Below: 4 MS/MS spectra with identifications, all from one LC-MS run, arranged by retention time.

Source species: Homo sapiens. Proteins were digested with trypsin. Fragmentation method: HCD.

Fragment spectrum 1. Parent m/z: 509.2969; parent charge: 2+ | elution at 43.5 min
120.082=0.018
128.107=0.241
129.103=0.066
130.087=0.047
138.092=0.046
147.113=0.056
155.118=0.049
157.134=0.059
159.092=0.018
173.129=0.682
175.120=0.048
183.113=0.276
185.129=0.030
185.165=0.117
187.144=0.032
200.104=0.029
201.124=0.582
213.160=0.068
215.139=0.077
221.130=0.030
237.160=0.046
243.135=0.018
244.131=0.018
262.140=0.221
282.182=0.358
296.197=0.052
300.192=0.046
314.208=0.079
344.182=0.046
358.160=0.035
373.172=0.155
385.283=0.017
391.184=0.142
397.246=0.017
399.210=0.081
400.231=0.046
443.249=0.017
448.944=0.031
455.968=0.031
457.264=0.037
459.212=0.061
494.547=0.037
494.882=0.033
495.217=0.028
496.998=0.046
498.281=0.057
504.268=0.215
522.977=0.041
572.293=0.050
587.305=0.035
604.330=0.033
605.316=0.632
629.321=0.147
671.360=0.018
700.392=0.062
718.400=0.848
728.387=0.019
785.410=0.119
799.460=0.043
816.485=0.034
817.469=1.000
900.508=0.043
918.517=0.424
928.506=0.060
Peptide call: VTVLTLQ(+0.98)DK [99%]
Elemental formula: C45H80N10O16 | Explained intensity: 81% | Protein match: SUMO-activating enzyme subunit 2 (UBA2, Q9UBT2) | Position in protein: 459-467 | Residues the ladder does not order: none
Fragment ions:
129.103: y1-H2O
130.087: y1-NH3
147.113: y1
173.129: a2
183.113: b2-H2O
185.165: internal VL-CO
187.144: internal LT-CO
201.124: b2
213.160: internal VL
215.139: internal LT
243.135: internal LQ(+0.98)
244.131: y2-H2O
262.140: y2
282.182: b3-H2O
296.197: internal TVL-H2O
300.192: b3
314.208: internal TVL
344.182: internal TLQ(+0.98)
358.160: internal LQ(+0.98)D
373.172: y3-H2O
391.184: y3
400.231: y7-H2O(2+)
457.264: internal LTLQ(+0.98)
459.212: internal TLQ(+0.98)D
504.268: y4
587.305: y5-H2O
605.316: y5
700.392: y6-H2O
718.400: y6
799.460: y7-H2O
817.469: y7
900.508: y8-H2O
918.517: y8

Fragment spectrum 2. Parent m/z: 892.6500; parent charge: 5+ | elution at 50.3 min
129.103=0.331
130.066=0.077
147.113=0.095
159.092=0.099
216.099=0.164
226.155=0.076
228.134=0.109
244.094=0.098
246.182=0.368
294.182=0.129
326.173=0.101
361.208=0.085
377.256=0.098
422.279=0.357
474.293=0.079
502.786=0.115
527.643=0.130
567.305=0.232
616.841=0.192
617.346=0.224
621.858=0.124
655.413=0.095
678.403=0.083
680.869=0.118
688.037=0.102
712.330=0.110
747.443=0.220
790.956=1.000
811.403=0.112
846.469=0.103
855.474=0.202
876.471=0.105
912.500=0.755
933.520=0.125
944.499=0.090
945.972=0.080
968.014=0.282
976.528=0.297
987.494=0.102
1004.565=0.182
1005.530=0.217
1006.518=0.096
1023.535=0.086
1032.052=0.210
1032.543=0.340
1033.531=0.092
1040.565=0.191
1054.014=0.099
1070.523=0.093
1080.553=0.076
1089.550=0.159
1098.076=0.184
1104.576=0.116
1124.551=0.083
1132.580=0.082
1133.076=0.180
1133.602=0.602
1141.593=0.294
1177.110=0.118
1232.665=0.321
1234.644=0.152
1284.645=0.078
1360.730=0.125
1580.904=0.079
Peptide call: KPPVPLDWAEVQSQGEETNASDQQNEPQLGLKDQQVLDVK selected as M+1 [85%]; other [15%]
Elemental formula: C192H305N53O69 | Explained intensity: 82% | Protein match: SUMO-activating enzyme subunit 2 (UBA2, Q9UBT2) | Position in protein: 277-316 | Residues the ladder does not order: K1-P2, P3-V4, P5-D7, S13-E17, T18-N19, P27-Q28, G30-K32, D33-V36
Fragment ions:
129.103: y1-H2O
147.113: y1
159.092: imm. W
216.099: internal QS
226.155: b2
228.134: internal VQ
244.094: internal DQ
246.182: y2
294.182: internal PPV
326.173: internal PLD
361.208: y3
422.279: b4
474.293: y4
502.786: b9(2+)
527.643: y14(3+)
567.305: b10(2+)
616.841: b11(2+)
617.346: b11(2+) isotope
621.858: y11(2+)
678.403: y12(2+)
680.869: b12(2+)
712.330: internal PLDWAE
747.443: b7
790.956: y14(2+)
846.469: y15-H2O(2+)
855.474: y15(2+)
912.500: y16(2+)
933.520: b8
944.499: y8
945.972: b17(2+)
968.014: y17-NH3(2+)
976.528: y17(2+)
987.494: b18-H2O(2+)
1004.565: b9
1032.052: y18-NH3(2+)
1040.565: y18(2+)
1089.550: y19-NH3(2+)
1098.076: y19(2+)
1132.580: y20-H2O(2+)
1133.076: y20-NH3(2+)
1133.602: b10
1141.593: y20(2+)
1177.110: y21(2+)
1232.665: b11
1284.645: y23(2+)
1360.730: b12
1580.904: y14

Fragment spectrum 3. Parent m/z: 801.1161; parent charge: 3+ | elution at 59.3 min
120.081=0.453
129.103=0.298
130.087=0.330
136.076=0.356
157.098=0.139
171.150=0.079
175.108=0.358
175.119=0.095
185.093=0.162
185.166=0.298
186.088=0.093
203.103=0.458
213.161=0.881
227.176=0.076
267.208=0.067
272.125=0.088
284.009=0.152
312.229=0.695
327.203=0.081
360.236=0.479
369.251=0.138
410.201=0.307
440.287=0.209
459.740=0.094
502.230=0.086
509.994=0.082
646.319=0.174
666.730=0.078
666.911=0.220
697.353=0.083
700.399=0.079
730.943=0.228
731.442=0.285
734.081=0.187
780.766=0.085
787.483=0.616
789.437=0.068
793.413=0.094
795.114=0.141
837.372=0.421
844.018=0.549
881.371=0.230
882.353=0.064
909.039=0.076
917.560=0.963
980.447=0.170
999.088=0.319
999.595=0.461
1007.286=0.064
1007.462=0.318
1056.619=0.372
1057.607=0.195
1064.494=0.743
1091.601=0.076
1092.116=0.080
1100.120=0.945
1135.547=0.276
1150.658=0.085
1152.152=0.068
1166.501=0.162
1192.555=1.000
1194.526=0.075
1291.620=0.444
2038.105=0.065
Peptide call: TTSDYFLLQVLLKFRTDKGR [99%]
Elemental formula: C110H177N29O31 | Explained intensity: 51% | Protein match: SUMO-activating enzyme subunit 1 (SAE1, Q9UBE0) | Position in protein: 236-255 | Residues the ladder does not order: S3-D4, V10-D17, K18-G19
Fragment ions:
120.081: imm. F
136.076: imm. Y
175.108: a2
175.119: y1
185.093: b2-H2O
185.166: internal VL-CO
203.103: b2
213.161: internal VL
227.176: internal LL
272.125: b3-H2O
360.236: y3
666.911: y11(2+)
730.943: y12(2+)
731.442: y12(2+) isotope
787.483: y13(2+)
795.114: prec-H2O(3+)
844.018: y14(2+)
909.039: y15-NH3(2+)
917.560: y15(2+)
999.088: y16(2+)
999.595: y16(2+) isotope
1091.601: y18-NH3(2+)
1100.120: y18(2+)
1150.658: y19(2+)

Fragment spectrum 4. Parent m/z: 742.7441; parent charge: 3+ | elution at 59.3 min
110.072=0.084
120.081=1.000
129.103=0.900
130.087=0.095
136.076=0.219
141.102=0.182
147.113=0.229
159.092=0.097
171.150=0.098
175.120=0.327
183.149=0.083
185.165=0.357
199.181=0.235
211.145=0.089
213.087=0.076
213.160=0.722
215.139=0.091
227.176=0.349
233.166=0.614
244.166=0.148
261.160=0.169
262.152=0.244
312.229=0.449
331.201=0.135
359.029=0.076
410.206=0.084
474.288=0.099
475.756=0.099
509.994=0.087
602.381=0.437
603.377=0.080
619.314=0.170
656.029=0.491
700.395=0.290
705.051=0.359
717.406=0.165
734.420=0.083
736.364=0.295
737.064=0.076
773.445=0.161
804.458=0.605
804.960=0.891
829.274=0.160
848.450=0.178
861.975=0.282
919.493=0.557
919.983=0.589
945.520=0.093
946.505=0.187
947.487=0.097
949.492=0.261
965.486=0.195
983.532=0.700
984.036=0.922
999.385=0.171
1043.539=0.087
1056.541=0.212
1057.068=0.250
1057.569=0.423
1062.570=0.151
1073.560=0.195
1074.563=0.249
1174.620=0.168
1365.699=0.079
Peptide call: LFKDDIRYLLTMDKLWR [99%]
Elemental formula: C104H164N26O26S | Explained intensity: 53% | Protein match: SUMO-activating enzyme subunit 2 (UBA2, Q9UBT2) | Position in protein: 258-274 | Residues the ladder does not order: I6-L9, L15-W16
Fragment ions:
120.081: imm. F
136.076: imm. Y
159.092: imm. W
175.120: y1
233.166: a2
261.160: b2
474.288: y3
602.381: y4
619.314: b5
656.029: y15(3+)
705.051: y16(3+)
717.406: y5
737.064: prec-NH3(3+)
804.458: y12(2+)
804.960: y12(2+) isotope
848.450: y6
861.975: y13(2+)
919.493: y14(2+)
949.492: y7
983.532: y15(2+)
984.036: y15(2+) isotope
1057.068: y16(2+)
1057.569: y16(2+) isotope
1062.570: y8